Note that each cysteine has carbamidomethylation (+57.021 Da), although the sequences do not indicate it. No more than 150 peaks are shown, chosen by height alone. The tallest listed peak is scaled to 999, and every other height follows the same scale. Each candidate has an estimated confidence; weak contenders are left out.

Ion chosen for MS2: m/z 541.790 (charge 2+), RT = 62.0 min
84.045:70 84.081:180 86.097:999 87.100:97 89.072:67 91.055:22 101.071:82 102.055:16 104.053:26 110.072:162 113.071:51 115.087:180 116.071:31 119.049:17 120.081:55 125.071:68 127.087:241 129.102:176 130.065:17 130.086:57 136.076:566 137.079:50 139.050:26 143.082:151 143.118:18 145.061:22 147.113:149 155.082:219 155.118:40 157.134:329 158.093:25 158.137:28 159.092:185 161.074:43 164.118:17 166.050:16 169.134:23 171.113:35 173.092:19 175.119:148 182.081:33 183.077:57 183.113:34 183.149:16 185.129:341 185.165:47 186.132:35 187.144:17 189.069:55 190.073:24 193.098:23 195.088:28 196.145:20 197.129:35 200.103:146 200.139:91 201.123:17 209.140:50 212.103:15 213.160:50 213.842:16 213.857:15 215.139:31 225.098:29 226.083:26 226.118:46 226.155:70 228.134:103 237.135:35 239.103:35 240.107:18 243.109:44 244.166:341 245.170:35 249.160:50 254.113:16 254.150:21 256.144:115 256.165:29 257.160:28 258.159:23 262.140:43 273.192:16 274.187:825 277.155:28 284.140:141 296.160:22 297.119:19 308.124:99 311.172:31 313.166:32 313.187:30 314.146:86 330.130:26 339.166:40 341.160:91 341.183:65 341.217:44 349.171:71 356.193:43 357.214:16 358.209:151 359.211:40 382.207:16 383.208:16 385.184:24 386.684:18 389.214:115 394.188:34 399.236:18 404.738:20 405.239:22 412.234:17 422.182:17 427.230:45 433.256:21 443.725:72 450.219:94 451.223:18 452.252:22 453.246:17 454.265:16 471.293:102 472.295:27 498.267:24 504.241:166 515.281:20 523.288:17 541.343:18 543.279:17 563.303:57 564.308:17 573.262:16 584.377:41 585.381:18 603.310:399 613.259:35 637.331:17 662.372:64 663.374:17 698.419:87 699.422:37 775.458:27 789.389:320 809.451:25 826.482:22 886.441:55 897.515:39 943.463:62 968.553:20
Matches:
1. SGYLVITSDK (very high)
Modifications: none
Formula: C48H79N11O17
Theoretical neutral mass: 1081.5655 Da
Explained intensity: 25%
Backbone bonds with an ion: 8 of 9
Species: Staphylococcus aureus
Order taken from the database: S1-G2
Identified fragments: 84.08 is imm(K-NH3), 86.10 is imm(L/I), 87.10 is imm(L/I) M+1, 129.10 is y1-H2O, 130.09 is y1-NH3, 136.08 is imm(Y), 137.08 is imm(Y) M+1, 145.06 is b2, 147.11 is y1, 262.14 is y2, 308.12 is b3, 349.17 is y3, 450.22 is y4, 451.22 is y4 M+1, 563.30 is y5, 564.31 is y5 M+1, 662.37 is y6, 663.37 is y6 M+1, 775.46 is y7

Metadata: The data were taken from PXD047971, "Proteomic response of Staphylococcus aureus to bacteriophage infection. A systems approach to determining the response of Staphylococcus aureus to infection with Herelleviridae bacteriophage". Sample from Staphylococcus aureus. Protein cleavage by trypsin. The spectra were recorded on Q Exactive HF.